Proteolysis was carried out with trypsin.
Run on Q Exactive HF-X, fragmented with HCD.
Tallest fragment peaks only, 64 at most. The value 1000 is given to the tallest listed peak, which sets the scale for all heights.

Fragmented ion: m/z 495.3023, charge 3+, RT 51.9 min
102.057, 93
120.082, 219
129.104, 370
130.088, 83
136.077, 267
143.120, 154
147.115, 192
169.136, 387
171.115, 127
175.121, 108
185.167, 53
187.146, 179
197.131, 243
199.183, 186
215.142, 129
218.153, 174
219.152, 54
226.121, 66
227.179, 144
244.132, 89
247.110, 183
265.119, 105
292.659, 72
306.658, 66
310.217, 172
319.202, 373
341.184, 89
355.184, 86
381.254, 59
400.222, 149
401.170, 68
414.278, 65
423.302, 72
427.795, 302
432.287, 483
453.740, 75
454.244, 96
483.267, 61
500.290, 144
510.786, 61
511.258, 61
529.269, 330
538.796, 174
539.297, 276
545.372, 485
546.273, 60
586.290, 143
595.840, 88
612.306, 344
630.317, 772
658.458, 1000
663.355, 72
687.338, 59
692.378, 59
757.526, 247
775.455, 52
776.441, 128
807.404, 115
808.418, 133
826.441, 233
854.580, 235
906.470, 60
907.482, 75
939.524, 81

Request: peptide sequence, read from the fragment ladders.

Precursor (3+) at m/z 495.3023: neutral mass 1482.885 Da.

With water plus a proton (19.018) as the starting point, the y ladder from the C-terminus reads:
y1 147.115: +128.097 = K
y2 218.153: +71.038 = A
y3 319.202: +101.049 = T
y4 432.287: +113.085 = L/I
y5 545.372: +113.085 = L/I
y6 658.458: +113.086 = L/I
y7 757.526: +99.068 = V
y8 854.580: +97.054 = P
Whole peptide (MH+) minus the last y ion: 629.31 = residues left unassigned

Reading the b ions from the N-terminus, with a proton (1.007) as the start:
b2 244.132: +243.125 = a gap, perhaps D + K, or R + S
b(n) 400.222: +156.090 = a gap, perhaps R, or G + V
b(n) 529.269: +129.047 = E
b(n) 630.317: +101.048 = T
b(n) 826.441: +196.124 = a gap, perhaps P + V
b(n) 939.524: +113.083 = L/I

From these steps alone: [gap 243.125][gap 156.090]ETPVLLLTAK. Read L as L or I.

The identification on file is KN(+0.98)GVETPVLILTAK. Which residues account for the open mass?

- KN(+0.98): calculated 243.122, observed 243.125
- GV: calculated 156.090, observed 156.090
Calculated mass 1482.866 Da; observed 1482.885 Da.

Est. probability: 98%
Marked peaks: 658.458 y6 | 630.317 b6 | 545.372 y5 | 432.287 y4 | 169.136 int PV-CO | 319.202 y3 | 129.104 y1-H2O | 612.306 b6-H2O | 529.269 b5 | 427.795 y8^2 | 757.526 y7 | 197.131 int PV | 854.580 y8 | 826.441 b8 | 147.115 y1 | 199.183 int LI-CO | 187.146 int LT-CO | 218.153 y2 | 310.217 int PVL | 400.222 b4 | 227.179 int LI | 215.142 int LT | 102.057 imm(E) | 244.132 b2 | 355.184 b7-H2O^2 | 130.088 y1-NH3 | 939.524 b9 | 423.302 int PVLI | 401.170 int N(+0.98)GVE | 226.121 b2-H2O | 306.658 b6-H2O^2 | 414.278 y4-H2O | 511.258 b5-H2O